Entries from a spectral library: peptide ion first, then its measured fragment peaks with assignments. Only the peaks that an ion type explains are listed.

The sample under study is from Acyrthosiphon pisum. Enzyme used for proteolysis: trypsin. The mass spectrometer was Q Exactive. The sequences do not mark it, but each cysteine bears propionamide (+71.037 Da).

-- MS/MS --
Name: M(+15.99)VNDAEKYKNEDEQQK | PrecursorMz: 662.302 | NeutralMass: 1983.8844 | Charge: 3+
# m/z Intensität Zuordnung
138.091 0.044 y2^2+
147.113 0.104 y1
183.113 0.068 b2-CH4SO
187.071 0.025 int(DA)
201.087 0.027 int(AE)
219.116 1.000 a2
230.077 0.124 int(ND)
240.098 0.032 int(EQ-H2O)
244.093 0.027 int(NE)
245.077 0.018 int(ED)
247.111 0.192 b2
257.125 0.027 int(QQ)
257.161 0.094 y2-H2O
258.108 0.021 int(EQ)
258.144 0.171 y2-NH3
275.171 0.095 y2
292.164 0.050 int(KY)
297.155 0.046 b3-CH4SO
301.114 0.096 int(NDA)
359.119 0.018 int(NED)
361.155 0.050 b3
385.220 0.065 y3-H2O
386.202 0.079 y3-NH3
403.231 0.053 y3
420.260 0.020 int(KYK)
430.156 0.070 int(NDAE)
476.181 0.040 b4
483.220 0.018 b5-CH4SO
488.162 0.022 int(NEDE)
492.245 0.019 int(AEKY)
509.742 0.024 y8^2+
514.262 0.040 y4-H2O
532.272 0.171 y4
547.221 0.018 b5
612.266 0.031 b6-CH4SO
630.271 0.021 y5-NH3
640.969 0.043 p-CH4SO^3+
647.298 0.133 y5
655.325 0.033 y10^2+
719.840 0.028 y11^2+
755.364 0.047 y12^2+
758.332 0.026 y6-H2O
776.341 0.110 y6
812.878 0.039 y13^2+
813.373 0.050 y13^2+ isotope
861.386 0.084 y14-NH3^2+
869.897 0.158 y14^2+
873.360 0.064 y7-NH3
890.384 0.311 y7
903.421 0.024 b8-CH4SO
919.431 0.021 y15^2+
1001.453 0.030 y8-NH3
1018.478 0.153 y8
1163.535 0.021 y9-H2O
1164.517 0.053 y9-NH3
1181.544 0.145 y9
1292.609 0.021 y10-NH3
1309.629 0.037 y10
1438.681 0.019 y11
Est. probability: 0.99

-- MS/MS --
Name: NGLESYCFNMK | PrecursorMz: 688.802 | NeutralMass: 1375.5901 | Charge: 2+
# m/z Intensität Zuordnung
102.054 0.184 imm. E
104.053 0.061 imm. M
120.080 0.187 imm. F
129.101 0.459 y1-H2O
130.085 0.187 y1-NH3
136.075 0.221 imm. Y
143.117 0.238 int(GL-CO)
144.076 0.355 a2
147.112 0.274 y1
155.044 0.046 b2-NH3
171.111 0.134 int(GL)
172.070 1.000 b2
215.137 0.082 int(LE-CO)
223.106 0.096 int(SY-CO)
243.132 0.117 int(LE)
251.100 0.032 int(SY)
257.158 0.117 a3
260.140 0.033 y2-H2O
262.117 0.062 int(FN)
267.143 0.070 b3-H2O
268.127 0.239 b3-NH3
278.150 0.101 y2
285.153 0.690 b3
294.124 0.057 int(CF-CO)
322.120 0.056 int(CF)
338.116 0.030 int(YC)
375.167 0.137 y3-NH3
392.193 0.307 y3
396.185 0.032 b4-H2O
414.195 0.035 b4
425.146 0.047 int(SYC)
436.161 0.120 int(CFN)
522.233 0.052 y4-NH3
539.261 0.235 y4
567.198 0.032 int(CFNM)
696.281 0.041 y5-NH3
713.304 0.321 y5
876.363 0.191 y6
963.402 0.395 y7
1074.421 0.095 y8-H2O
1092.443 0.376 y8
Est. probability: 0.99

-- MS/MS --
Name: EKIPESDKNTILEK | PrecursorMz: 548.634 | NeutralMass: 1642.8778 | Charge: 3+
# m/z Intensität Zuordnung
129.102 1.000 y1-H2O
130.086 0.158 y1-NH3
147.112 0.190 y1
240.133 0.448 b2-H2O
258.145 0.155 b2
276.155 0.098 y2
353.215 0.178 b3-H2O
371.226 0.090 b3
389.238 0.092 y3
429.159 0.100 int(PESD)
502.325 0.036 y4
603.373 0.037 y5
717.408 0.054 y6
845.502 0.042 y7
1047.562 0.095 y9
Est. probability: 0.99

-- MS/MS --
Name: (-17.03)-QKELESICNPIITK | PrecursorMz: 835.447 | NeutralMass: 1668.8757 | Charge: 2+
# m/z Intensität Zuordnung
129.102 1.000 y1-H2O
130.086 0.256 y1-NH3
147.112 0.421 y1
183.149 0.111 int(PI-CO)
197.126 0.131 int(IT-H2O)
201.124 0.169 int(SI)
211.144 0.143 int(PI)
212.139 0.164 a2
215.139 0.105 int(IT)
222.124 0.147 b2-H2O
230.150 0.173 y2-H2O
240.134 0.420 b2
248.160 0.689 y2
258.143 0.167 int(KE)
351.167 0.457 b3-H2O
361.244 0.312 y3
369.175 0.398 b3
454.264 0.199 a4
482.259 0.187 b4
571.381 0.413 y5
859.474 0.371 y7
1059.573 0.402 y9
1099.509 0.206 b9
1188.633 0.350 y10
Est. probability: 0.99

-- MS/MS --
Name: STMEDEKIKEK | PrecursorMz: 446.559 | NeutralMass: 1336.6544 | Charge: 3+
# m/z Intensität Zuordnung
101.108 0.030 imm. K
102.055 0.124 imm. E
104.053 0.581 imm. M
129.102 1.000 y1-H2O
130.087 0.209 y1-NH3
147.113 0.272 y1
161.092 0.546 a2
171.076 0.094 b2-H2O
189.087 0.306 b2
258.145 0.153 y2-H2O
276.156 0.148 y2
302.117 0.036 b3-H2O
353.220 0.024 int(EKI-H2O)
371.229 0.064 int(EKI)
374.122 0.023 int(EDE)
376.118 0.085 int(MED)
378.734 0.043 y6-H2O^2+
386.241 0.056 y3-H2O
387.739 0.030 y6^2+
404.250 0.158 y3
477.166 0.026 int(TMED)
486.255 0.044 int(DEKI)
499.324 0.039 y4-H2O
500.768 0.075 y8-H2O^2+
505.160 0.038 int(MEDE)
509.777 0.056 y8^2+
517.334 0.155 y4
566.288 0.037 y9-H2O^2+
575.296 0.117 y9^2+
625.821 0.021 y10^2+
645.429 0.077 y5
756.461 0.032 y6-H2O
774.474 0.076 y6
871.483 0.034 y7-H2O
889.500 0.159 y7
1000.529 0.033 y8-H2O
1018.540 0.112 y8
Est. probability: 0.99